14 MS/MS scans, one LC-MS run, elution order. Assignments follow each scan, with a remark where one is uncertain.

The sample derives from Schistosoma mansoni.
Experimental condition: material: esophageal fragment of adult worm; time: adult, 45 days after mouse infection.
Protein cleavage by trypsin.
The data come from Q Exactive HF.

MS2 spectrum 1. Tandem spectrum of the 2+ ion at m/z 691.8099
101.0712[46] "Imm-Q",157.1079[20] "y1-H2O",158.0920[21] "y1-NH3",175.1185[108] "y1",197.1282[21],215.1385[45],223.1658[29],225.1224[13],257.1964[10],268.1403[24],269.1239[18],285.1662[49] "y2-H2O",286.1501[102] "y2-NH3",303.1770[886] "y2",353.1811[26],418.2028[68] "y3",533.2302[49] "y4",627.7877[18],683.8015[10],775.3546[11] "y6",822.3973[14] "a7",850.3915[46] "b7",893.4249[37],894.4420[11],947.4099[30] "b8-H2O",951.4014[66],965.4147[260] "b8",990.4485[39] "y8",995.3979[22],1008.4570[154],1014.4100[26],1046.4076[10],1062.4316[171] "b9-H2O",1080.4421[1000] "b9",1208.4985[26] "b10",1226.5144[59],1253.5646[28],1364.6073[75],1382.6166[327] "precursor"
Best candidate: ELQSQLEDDQR with a sodium ion in place of a proton (+21.982 Da); the site is not settled
Confidence: 0.90

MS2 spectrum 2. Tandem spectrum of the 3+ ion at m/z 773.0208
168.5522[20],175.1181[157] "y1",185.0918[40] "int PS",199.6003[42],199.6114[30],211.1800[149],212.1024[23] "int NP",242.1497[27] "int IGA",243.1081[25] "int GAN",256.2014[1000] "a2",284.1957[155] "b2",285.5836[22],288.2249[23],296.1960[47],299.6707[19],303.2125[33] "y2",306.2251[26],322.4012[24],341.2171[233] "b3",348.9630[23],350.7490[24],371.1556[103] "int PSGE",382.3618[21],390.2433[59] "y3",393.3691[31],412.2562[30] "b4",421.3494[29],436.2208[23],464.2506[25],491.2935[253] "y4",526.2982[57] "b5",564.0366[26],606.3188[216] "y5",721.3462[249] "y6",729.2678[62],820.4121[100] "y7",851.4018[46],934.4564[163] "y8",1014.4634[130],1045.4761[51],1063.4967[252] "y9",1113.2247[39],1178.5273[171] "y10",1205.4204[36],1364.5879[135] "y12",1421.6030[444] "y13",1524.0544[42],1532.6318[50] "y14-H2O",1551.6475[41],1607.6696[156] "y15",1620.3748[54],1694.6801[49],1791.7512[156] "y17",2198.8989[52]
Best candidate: (cam)-LIGANPSGEGGEDENVDDTSKR
Confidence: 0.70

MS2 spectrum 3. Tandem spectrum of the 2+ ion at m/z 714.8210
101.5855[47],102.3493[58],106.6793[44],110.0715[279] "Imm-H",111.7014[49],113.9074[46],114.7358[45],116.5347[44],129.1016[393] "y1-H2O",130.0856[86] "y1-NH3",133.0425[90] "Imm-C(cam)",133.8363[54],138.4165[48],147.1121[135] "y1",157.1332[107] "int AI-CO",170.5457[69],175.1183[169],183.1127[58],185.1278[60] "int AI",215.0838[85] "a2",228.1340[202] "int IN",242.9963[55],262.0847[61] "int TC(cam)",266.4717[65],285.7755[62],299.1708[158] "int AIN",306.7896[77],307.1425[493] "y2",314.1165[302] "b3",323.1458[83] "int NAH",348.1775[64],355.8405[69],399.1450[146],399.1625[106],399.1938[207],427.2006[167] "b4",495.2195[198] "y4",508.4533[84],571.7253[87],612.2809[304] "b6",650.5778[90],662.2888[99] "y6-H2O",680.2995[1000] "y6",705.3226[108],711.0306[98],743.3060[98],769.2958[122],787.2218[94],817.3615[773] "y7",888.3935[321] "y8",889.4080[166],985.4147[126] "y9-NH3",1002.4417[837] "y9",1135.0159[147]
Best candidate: C(pyrocam)VAINAHGQSTC(cam)K
Confidence: 0.70

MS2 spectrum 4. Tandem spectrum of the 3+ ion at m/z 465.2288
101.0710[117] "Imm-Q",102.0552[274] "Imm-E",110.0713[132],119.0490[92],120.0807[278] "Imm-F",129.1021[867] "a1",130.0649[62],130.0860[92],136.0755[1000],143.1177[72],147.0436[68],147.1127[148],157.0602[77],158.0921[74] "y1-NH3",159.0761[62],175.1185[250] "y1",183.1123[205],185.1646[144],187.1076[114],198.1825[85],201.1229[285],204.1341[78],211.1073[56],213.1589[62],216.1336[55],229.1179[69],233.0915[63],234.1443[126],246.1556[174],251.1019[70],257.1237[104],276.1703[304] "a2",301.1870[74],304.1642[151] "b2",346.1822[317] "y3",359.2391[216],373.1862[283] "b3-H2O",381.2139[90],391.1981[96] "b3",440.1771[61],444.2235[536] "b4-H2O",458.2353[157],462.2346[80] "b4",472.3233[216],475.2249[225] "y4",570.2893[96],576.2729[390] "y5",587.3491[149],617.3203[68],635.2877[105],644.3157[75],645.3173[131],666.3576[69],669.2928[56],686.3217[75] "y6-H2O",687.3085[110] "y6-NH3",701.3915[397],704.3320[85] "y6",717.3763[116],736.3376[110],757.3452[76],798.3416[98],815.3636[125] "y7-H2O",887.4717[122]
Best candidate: (cam)-VFSAVEQTEGNR
Confidence: 0.75

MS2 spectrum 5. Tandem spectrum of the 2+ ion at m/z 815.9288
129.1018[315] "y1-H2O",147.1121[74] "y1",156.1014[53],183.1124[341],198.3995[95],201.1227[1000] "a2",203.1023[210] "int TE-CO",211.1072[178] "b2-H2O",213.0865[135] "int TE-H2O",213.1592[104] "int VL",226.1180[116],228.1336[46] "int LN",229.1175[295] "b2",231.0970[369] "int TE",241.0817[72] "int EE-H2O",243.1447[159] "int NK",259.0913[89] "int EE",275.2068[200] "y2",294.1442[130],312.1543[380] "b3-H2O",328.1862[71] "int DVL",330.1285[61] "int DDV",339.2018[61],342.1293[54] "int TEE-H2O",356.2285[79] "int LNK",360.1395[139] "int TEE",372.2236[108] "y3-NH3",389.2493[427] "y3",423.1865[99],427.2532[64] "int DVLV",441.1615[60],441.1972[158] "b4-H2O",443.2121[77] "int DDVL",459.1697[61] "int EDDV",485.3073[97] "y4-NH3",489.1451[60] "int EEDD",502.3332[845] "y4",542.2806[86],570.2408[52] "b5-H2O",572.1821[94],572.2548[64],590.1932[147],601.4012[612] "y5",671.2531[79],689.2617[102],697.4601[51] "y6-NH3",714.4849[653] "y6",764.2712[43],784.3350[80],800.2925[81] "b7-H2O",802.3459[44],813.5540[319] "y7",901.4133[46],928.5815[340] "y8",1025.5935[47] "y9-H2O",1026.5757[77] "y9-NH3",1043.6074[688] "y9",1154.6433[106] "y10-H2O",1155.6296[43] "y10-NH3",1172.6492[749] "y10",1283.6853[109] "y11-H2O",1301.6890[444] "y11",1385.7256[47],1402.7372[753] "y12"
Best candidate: EVTEEDDVLVLNKK
Confidence: 0.99

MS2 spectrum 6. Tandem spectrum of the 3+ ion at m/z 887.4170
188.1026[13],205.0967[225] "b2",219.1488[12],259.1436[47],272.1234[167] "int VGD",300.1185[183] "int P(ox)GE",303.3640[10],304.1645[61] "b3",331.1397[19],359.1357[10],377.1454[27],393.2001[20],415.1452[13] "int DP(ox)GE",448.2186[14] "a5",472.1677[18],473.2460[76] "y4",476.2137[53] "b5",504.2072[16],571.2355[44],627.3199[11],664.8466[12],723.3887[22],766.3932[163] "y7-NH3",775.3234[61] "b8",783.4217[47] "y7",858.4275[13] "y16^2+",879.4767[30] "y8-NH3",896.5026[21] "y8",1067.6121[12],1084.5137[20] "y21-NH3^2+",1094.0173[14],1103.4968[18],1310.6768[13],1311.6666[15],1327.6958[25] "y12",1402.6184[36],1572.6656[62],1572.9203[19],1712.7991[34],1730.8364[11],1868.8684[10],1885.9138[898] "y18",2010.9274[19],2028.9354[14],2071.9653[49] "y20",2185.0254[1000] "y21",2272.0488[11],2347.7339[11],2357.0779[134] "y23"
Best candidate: GFVGDP(ox)GEP(ox)GGTTEC(cam)TGILPGRP(ox)GQR
Confidence: 0.40

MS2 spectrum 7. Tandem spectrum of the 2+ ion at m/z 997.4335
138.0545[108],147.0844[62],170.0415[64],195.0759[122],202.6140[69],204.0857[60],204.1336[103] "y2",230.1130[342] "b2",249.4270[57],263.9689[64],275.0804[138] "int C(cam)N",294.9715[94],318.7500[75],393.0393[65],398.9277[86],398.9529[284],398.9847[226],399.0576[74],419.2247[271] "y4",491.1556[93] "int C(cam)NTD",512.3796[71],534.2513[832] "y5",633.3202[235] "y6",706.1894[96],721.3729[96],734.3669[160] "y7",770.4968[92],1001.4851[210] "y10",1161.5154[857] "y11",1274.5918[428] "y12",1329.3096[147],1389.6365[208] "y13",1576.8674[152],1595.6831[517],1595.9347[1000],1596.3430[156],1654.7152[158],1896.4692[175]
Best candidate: TQC(cam)NTDLC(cam)N(-nh3)GLTVDNTGK
Confidence: 0.70

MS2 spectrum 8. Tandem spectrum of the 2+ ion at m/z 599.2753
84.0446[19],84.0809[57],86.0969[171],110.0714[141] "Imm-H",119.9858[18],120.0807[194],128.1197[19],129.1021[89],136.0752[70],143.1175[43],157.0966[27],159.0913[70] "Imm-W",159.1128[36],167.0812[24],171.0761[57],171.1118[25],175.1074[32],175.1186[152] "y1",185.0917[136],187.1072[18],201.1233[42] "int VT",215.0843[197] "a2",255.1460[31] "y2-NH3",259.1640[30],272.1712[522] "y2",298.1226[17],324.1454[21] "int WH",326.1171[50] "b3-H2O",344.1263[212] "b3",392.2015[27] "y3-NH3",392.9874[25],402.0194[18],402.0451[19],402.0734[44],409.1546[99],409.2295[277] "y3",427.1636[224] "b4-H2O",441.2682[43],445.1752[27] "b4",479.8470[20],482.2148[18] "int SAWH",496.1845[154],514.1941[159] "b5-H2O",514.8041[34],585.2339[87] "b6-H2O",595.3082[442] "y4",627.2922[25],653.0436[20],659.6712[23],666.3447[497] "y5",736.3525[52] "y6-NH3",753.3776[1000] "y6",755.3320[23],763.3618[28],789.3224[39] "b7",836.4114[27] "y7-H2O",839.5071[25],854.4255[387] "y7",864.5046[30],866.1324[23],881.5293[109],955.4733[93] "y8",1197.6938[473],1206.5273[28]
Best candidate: C(pyrocam)VTTSAWHPR
Confidence: 0.75

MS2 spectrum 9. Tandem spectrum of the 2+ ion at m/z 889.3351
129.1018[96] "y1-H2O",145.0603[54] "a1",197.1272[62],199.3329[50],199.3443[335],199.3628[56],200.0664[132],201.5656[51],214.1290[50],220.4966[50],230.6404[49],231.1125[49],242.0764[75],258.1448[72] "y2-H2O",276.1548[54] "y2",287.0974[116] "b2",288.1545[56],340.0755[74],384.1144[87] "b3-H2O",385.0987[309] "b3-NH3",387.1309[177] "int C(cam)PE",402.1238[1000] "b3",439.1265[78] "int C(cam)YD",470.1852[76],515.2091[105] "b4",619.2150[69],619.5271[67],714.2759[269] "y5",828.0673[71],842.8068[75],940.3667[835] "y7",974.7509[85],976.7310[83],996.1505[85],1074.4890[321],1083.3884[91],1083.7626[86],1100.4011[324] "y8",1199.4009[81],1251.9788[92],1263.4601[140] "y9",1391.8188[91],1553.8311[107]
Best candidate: (cam)-DNDLYC(cam)PEC(cam)YDEK
Confidence: 0.65
Other contenders: D(cam)NDLYC(cam)PEC(cam)YDEK 0.05

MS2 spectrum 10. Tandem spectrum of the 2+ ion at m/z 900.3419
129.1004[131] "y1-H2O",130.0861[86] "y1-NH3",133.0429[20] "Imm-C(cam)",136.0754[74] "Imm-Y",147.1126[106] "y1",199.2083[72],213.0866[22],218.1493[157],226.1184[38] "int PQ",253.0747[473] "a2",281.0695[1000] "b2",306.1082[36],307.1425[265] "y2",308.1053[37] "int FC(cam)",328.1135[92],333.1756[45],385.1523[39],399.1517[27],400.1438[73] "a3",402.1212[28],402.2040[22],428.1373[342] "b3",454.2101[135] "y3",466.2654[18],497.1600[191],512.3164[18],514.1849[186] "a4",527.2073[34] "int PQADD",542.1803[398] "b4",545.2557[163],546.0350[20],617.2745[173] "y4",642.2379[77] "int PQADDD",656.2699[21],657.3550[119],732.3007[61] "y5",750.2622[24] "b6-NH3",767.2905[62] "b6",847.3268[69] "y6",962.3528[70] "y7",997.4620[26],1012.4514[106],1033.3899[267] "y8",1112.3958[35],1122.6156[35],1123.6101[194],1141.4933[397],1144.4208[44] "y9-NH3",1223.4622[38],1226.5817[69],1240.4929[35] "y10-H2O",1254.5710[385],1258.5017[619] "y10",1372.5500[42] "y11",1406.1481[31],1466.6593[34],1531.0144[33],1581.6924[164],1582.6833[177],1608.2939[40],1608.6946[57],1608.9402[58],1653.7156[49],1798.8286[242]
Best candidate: C(pyrocam)HFNPQADDDYFC(cam)K
Confidence: 0.75

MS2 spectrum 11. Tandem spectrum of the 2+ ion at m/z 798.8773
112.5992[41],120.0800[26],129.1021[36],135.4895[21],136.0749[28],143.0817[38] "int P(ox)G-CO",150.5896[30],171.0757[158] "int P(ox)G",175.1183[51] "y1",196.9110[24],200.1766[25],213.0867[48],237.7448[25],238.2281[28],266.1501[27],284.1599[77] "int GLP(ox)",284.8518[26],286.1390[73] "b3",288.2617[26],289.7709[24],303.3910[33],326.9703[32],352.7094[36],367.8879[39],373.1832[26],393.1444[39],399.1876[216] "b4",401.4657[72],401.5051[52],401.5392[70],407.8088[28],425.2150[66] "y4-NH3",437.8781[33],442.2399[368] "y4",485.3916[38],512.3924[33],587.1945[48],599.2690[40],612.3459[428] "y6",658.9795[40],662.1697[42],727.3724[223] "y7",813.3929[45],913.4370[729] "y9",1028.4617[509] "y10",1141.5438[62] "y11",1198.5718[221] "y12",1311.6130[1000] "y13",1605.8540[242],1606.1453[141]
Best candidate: DGLP(ox)GLDGEDGLP(ox)GPR
Confidence: 0.70

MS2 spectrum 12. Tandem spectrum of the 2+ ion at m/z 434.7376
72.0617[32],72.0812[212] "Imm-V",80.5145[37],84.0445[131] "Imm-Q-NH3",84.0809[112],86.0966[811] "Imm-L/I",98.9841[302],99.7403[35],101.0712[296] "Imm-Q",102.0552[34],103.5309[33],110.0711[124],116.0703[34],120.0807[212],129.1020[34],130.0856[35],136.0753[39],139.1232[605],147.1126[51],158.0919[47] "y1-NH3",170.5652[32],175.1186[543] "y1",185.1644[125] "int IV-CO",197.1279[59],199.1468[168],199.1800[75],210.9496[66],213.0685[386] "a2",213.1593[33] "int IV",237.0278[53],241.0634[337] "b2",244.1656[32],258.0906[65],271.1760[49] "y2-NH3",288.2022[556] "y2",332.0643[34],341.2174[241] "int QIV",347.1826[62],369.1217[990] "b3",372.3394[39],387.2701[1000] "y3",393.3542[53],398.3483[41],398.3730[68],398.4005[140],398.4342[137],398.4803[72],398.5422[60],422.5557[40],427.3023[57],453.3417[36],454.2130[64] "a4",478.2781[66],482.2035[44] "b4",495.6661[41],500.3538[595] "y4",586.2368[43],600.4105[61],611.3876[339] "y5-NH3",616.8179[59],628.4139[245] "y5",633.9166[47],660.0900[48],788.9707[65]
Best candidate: C(pyrocam)PQIVIR
Confidence: 0.75

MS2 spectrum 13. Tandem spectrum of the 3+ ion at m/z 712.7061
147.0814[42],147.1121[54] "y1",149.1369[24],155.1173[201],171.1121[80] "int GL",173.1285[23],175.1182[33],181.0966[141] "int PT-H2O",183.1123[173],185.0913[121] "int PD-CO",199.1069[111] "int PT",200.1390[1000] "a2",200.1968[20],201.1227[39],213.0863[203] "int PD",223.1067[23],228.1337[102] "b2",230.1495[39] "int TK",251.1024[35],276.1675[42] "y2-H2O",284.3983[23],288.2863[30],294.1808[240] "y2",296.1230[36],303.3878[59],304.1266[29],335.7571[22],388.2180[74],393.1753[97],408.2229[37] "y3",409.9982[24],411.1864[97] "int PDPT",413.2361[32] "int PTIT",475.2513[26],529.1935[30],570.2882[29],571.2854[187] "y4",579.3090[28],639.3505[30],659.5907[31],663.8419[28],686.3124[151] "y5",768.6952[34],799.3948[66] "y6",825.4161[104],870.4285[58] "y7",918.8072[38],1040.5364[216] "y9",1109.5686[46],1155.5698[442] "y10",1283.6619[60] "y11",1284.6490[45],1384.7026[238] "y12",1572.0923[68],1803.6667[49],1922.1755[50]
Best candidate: NIPDPTITKN(deam)GLAIDYNFK with an M+1 precursor
Confidence: 0.90

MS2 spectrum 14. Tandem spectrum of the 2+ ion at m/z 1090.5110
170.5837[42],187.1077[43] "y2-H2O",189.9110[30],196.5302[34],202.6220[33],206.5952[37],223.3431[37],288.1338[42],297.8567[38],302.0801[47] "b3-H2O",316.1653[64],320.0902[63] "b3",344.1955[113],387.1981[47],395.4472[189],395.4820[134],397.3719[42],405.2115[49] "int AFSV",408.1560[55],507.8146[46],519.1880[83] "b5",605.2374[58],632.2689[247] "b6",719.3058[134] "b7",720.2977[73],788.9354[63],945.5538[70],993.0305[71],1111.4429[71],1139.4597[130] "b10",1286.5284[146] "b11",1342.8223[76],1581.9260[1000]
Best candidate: N(deam)GM(ox)AQLSYEQFLTAAFSVVS
Confidence: 0.85